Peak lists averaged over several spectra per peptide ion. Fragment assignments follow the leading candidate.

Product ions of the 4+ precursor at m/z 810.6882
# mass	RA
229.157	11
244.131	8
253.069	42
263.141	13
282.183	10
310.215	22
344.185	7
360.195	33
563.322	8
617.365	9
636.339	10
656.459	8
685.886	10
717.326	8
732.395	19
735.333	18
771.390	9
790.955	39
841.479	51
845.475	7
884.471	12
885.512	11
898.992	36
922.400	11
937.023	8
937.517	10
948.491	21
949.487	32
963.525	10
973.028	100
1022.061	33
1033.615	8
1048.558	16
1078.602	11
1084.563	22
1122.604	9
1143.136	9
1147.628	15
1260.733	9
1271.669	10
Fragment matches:
ion	m/z
y5	656.459
y11++	685.886
y13++	790.955
y14++	841.479
y15++	898.992
y17++	1022.061
y18++	1078.602
y19++	1143.136
b7	771.390
b8	884.471
b10	1084.563
y16-H2O++	963.525
b3-H2O	282.183
b9-H2O	937.517
Top hit: VSLLEDNLAELVFDTPLWLADNDRIVLR (low, 60%) / VSLLEDNLAELVFDTPLWLADNDRLVLR (very low, 30%)

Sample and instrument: The biological source of the sample is Escherichia coli. Acquired with HCD fragmentation.